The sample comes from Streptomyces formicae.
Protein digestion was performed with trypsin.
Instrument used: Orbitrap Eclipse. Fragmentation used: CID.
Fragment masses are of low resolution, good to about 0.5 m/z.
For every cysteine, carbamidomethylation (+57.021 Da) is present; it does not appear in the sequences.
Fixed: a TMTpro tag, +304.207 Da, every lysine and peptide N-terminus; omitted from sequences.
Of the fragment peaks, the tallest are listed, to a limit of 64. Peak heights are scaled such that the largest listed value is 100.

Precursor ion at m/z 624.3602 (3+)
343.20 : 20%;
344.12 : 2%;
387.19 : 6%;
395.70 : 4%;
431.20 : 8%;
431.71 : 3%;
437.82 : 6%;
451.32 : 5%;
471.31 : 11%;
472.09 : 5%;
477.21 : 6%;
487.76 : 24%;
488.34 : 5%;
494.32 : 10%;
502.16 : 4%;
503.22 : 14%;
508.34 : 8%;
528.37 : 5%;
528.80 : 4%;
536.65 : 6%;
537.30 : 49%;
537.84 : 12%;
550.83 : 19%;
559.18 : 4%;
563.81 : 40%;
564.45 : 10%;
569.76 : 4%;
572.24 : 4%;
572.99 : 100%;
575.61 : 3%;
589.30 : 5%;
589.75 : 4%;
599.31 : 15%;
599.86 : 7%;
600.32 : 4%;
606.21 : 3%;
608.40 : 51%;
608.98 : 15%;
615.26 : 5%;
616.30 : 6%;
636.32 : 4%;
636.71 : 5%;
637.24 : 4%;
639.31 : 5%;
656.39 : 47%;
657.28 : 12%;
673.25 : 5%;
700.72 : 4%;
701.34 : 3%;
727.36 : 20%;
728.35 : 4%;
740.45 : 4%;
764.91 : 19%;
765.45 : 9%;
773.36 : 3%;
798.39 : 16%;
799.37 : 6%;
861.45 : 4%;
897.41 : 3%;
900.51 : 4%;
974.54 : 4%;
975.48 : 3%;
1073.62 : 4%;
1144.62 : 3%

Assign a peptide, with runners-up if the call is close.
SDLIGALVAAGQQPAR [near certain]

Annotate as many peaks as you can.
y3 (343.20), y4 (471.31), b7 2+ (487.76), b8 2+ (537.30), b9-H2O 2+ (563.81), b9 2+ (572.99), y5 (599.31), b10 2+ (608.40), y6-NH3 (639.31), y6 (656.39), y6 isotope (657.28), y7 (727.36), y7 isotope (728.35), y15 2+ (740.45), b13 2+ (764.91), y8 (798.39), y8 isotope (799.37), b6 (861.45), y9 (897.41), b7 (974.54), b7 isotope (975.48), b8 (1073.62), b9 (1144.62)

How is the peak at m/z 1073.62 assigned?
m/z 1073.62 is assigned as b8, that is, the first 8 residues (SDLIGALV), charge 1+.

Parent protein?
Cytochrome P450 (KY5_3474, A0A291QA39), residues 228 to 243.

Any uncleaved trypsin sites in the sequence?
No missed cleavages.